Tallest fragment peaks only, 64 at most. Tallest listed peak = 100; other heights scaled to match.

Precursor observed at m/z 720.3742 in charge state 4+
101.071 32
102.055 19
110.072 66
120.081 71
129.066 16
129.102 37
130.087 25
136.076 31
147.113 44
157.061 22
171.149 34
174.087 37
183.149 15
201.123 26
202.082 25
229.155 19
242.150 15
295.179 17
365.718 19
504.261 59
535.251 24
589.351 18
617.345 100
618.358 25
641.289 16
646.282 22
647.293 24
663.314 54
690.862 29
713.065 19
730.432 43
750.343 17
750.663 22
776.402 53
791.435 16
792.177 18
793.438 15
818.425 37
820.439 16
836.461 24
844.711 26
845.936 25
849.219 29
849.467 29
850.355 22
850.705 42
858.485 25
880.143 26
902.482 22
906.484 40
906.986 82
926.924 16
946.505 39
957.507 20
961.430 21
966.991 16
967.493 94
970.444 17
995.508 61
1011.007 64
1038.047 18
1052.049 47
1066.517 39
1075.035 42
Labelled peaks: 147.11 y1 +K, 535.25 y4 +EQM, 663.31 y5 +Q, 776.40 y6 +I, 946.51 y8 +GL, 967.49 y16++, 1011.01 y17++ +S, 1075.04 y18++ +Q, 504.26 b4, 617.35 b5 +I, 730.43 b6 +L, 365.72 b6++, 858.49 b7 +Q, 845.94 b14++, 902.48 b15++ +L, 966.99 b16++ +E, 995.51 b17++ +G, 1052.05 b18++ +L, 129.10 y1-H2O, 130.09 y1-NH3, 646.28 y5-NH3, 1066.52 y18-NH3++, 120.08 b2-NH3++, 589.35 a5, 201.12 internal-VT, 242.15 internal-LQ, 101.07 imm Q, 102.06 imm E
Candidate: RVTM(ox)ILQSPSFREELEGLIQEQMK (confidence 99%)
Elemental formula: C124H208N34O40S2
Monoisotopic mass: 2877.4728 Da
Precursor mass error: -1.8 ppm
Matched intensity: 55%
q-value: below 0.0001

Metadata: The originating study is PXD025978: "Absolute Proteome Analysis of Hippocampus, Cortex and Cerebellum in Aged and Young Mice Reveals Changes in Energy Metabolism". The sample under study is from Mus musculus. Label-free total protein approach proteomics comparing young (1 month) and aged (22 month) mouse brains. Hippocampus, frontal cortex and cerebellum from five animals per age group were analysed to assess age-related changes in energy metabolism and neurotransmission proteins. Experimental condition: strain: C57BL/10J; extract: SDS lysate, MED FASP LysC and trypsin digest. The protease here was trypsin. Acquisition: HCD on Q Exactive HF.